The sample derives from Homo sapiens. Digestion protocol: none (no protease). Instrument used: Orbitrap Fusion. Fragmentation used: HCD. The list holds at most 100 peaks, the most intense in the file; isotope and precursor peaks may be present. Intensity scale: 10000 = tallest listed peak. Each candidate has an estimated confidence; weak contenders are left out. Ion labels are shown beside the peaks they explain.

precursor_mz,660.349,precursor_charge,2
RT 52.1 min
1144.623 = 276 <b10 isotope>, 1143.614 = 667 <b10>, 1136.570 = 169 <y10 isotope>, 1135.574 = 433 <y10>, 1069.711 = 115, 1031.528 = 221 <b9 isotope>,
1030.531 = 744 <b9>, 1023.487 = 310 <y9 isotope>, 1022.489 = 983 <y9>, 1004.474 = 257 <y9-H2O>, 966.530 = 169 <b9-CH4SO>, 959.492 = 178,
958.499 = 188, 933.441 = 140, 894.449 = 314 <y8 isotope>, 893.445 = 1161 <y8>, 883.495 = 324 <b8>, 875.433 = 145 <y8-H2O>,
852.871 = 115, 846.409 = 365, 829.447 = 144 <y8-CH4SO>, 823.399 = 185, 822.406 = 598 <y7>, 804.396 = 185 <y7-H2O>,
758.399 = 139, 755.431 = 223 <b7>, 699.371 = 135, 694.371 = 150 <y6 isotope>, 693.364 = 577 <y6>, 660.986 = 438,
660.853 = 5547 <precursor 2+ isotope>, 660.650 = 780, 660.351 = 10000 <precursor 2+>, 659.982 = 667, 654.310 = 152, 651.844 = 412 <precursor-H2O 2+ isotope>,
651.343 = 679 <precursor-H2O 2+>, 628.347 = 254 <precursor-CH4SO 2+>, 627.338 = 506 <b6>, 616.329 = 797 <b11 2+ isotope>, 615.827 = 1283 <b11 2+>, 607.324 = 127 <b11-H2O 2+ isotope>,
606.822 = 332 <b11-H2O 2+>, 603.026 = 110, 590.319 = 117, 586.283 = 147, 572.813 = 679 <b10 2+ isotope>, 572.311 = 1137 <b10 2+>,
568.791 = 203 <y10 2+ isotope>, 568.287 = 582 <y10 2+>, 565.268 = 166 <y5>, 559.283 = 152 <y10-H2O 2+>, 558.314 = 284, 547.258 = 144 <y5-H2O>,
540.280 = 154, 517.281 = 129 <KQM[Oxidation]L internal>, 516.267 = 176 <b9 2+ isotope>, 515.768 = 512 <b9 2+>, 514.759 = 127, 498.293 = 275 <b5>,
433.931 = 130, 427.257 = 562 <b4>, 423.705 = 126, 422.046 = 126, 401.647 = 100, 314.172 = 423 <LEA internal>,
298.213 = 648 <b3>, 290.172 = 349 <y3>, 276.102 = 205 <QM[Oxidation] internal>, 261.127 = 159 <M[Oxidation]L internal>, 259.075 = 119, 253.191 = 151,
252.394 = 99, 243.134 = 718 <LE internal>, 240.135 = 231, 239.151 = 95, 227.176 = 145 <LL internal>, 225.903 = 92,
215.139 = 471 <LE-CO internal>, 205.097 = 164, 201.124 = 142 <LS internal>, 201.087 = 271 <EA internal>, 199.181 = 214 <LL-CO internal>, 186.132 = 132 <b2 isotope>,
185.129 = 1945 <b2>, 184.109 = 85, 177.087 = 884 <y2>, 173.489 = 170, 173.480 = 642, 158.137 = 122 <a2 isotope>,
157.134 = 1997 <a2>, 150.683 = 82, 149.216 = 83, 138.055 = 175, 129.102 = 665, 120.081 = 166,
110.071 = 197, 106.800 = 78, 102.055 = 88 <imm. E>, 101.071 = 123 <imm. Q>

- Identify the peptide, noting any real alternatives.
  #1 ALLEAEKQM[Oxidation]LSA: 99%